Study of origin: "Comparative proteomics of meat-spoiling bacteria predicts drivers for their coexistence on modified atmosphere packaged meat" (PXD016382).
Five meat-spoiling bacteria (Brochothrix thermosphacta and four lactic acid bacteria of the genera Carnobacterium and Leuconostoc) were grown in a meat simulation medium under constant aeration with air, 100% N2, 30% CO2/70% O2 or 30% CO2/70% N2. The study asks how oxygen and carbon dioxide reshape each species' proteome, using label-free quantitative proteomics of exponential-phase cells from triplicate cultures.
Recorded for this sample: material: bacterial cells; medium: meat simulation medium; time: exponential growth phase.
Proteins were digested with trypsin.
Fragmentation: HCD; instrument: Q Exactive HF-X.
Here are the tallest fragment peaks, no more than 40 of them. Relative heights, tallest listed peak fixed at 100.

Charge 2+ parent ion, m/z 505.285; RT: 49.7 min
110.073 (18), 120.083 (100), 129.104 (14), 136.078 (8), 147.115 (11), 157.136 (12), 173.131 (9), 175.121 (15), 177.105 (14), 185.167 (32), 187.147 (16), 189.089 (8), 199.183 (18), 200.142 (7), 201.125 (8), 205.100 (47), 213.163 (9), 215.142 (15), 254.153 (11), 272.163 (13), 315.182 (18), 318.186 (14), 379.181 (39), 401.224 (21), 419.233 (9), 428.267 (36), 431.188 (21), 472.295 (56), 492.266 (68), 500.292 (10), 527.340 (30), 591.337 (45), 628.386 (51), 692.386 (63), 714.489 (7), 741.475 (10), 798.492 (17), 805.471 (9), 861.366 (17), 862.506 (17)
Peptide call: FGLTVIGM[Oxidation]R
Posterior probability: 99%
Other candidates: none close
Mods: oxidation on M8
Molecular formula: C45H76N12O12S
Theoretical neutral mass: 1008.5426 Da
Intensity explained: 77%
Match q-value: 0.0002
Protein match: TrkA family potassium uptake protein (RAK27_16575, A0AAW9K6M1)
Position in protein: 173-181
Protein's organism: Carnobacterium maltaromaticum
Neutral mass: 1008.555 Da
Fragment ions:
F immonium 120.083
int(TV-CO) 173.131
y1 175.121
a2 177.105
int(VI-CO) 185.167
int(LT-CO) 187.147
int(TV) 201.125
b2 205.100
int(VI) 213.163
int(LT) 215.142
int(GLT-H2O) 254.153
int(GLT) 272.163
y3-CH4SO 315.182
b3 318.186
y3 379.181
b4-H2O 401.224
b4 419.233
y4-CH4SO 428.267
y4 492.266
b5-H2O 500.292
y5-CH4SO 527.340
y5 591.337
y6-CH4SO 628.386
y6 692.386
y7-CH4SO 741.475
y8-CH4SO 798.492
y7 805.471